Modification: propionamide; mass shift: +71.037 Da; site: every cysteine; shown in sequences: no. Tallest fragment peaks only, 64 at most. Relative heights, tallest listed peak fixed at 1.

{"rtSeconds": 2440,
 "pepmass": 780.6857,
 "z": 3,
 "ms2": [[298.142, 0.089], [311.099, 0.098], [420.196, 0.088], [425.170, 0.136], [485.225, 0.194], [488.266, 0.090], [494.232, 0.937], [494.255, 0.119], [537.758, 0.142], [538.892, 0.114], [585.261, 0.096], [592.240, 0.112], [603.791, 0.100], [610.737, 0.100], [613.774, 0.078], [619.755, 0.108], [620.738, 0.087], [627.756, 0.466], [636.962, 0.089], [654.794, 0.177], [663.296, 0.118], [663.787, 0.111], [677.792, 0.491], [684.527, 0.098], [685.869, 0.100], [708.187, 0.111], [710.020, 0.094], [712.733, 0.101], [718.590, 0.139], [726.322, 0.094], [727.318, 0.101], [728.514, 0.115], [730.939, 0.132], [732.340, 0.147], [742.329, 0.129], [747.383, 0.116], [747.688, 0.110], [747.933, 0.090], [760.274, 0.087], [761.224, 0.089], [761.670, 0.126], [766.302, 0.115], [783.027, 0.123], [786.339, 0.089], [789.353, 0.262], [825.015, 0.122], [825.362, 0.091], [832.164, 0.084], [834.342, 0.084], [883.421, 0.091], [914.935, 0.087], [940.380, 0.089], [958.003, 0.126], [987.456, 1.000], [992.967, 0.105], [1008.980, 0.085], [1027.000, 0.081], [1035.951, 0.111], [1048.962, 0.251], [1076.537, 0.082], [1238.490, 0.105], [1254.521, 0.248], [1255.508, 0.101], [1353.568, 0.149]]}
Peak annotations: 732.34 y6 | 789.35 y7 +G | 987.46 y9 +PT | 494.23 y9++ | 1048.96 y20++ | 592.24 b11++ | 1254.52 b12 +A | 627.76 b12++ | 1353.57 b13 +V | 485.23 y9-H2O++
Best hit: NEDFAAHPGEDAVPTGPDCQAK, probability 0.90
Modified residues: only the fixed ones
Monoisotopic mass: 2339.0124 Da
Share of listed intensity explained: 38%
Bonds covered: 6 of 21
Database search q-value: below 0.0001
From protein: A-kinase anchor protein 12 (AKAP12, Q02952)
Neutral mass: 2339.035 Da
Residues whose order the peaks leave open: N1-E2, D3-D11, P14-T15, P17-K22

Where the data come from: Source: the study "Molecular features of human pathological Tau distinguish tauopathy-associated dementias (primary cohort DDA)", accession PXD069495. The sample material stems from Homo sapiens. Conditions of this sample: material: cerebral cortex; clinical group: chronic traumatic encephalopathy; extract: sarkosyl-insoluble fraction. Digestion protease: trypsin. Spectrometer: timsTOF Pro.